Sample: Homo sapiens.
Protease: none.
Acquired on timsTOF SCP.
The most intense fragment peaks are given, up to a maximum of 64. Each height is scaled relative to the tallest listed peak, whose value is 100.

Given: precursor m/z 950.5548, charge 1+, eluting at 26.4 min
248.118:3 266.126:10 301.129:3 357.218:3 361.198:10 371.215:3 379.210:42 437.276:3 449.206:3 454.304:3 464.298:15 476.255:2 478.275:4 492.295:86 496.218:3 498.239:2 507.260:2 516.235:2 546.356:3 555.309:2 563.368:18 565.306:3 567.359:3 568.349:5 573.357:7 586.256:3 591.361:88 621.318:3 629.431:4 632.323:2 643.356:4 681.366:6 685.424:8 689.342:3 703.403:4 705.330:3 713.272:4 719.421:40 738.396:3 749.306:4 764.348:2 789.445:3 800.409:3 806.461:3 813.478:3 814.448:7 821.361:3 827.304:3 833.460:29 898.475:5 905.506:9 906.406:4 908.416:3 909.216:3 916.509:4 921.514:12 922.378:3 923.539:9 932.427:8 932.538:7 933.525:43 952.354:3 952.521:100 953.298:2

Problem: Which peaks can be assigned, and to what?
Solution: 685.42 y(6)+; 813.48 y(7)+; 266.13 b(2)+; 379.21 b(3)+; 492.30 b(4)+; 591.36 b(5)+; 719.42 b(6)+; 833.46 b(7)+; 555.31 y(5)-NH3+; 573.36 b(5)-H2O+; 464.30 a(4)+; 563.37 a(5)+; 932.54 p-H2O+; 933.53 p-NH3+; 454.30 internal QIIV

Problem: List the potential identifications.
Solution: HQIIVQNV - 0.99

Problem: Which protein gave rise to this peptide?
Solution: Transcription factor E4F1 (E4F1, Q66K89), residues 686 to 693.

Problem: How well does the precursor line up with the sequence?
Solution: The error is +13.7 ppm, given a calculated m/z of 950.5418.